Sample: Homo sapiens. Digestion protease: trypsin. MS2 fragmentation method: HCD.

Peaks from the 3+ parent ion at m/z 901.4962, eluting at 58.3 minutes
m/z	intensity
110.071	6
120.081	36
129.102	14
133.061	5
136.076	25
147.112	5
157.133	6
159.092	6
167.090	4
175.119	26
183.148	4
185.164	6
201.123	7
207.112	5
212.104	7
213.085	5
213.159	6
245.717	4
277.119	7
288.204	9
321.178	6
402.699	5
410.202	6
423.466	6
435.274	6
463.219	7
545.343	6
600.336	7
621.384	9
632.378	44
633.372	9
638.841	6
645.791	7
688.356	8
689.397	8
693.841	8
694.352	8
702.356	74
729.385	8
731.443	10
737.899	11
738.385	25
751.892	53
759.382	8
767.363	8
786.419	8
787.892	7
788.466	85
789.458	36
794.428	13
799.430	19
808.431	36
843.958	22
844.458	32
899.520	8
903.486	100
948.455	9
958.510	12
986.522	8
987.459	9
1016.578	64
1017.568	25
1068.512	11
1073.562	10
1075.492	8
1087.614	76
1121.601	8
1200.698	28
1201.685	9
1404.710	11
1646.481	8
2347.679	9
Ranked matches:
  AGTEKLRWNAFEVLALDGVSSGILR (prob. 0.99)
Molecular formula: C121H196N34O36 | Monoisotopic mass: 2701.4551 Da | Bond coverage: 12 of 24 | Source protein: Gamma-2-syntrophin (SNTG2, Q9NY99) | Protein positions: 234-258 | Taxon: Homo sapiens | Precursor neutral mass: 2701.467 Da | Order taken from the database: A1-L6, R7-E12, S21-I23
Peaks accounted for:
| m/z | ion |
|---|---|
| 120.08 | imm(F) |
| 159.09 | imm(W) |
| 175.12 | y1 |
| 185.16 | int(VL-CO) |
| 212.10 | b3-H2O |
| 213.16 | int(VL) |
| 277.12 | int(FE) |
| 288.20 | y2 |
| 545.34 | y5 |
| 600.34 | b6 |
| 632.38 | y6 |
| 693.84 | b12-NH3^2+ |
| 702.36 | b12^2+ |
| 731.44 | y7 |
| 751.89 | b13^2+ |
| 788.47 | y8 |
| 799.43 | b14-H2O^2+ |
| 808.43 | b14^2+ |
| 843.96 | b15^2+ |
| 844.46 | b15^2+ M+1 |
| 903.49 | y9 |
| 986.52 | b18^2+ |
| 1016.58 | y10 |
| 1087.61 | y11 |
| 1200.70 | y12 |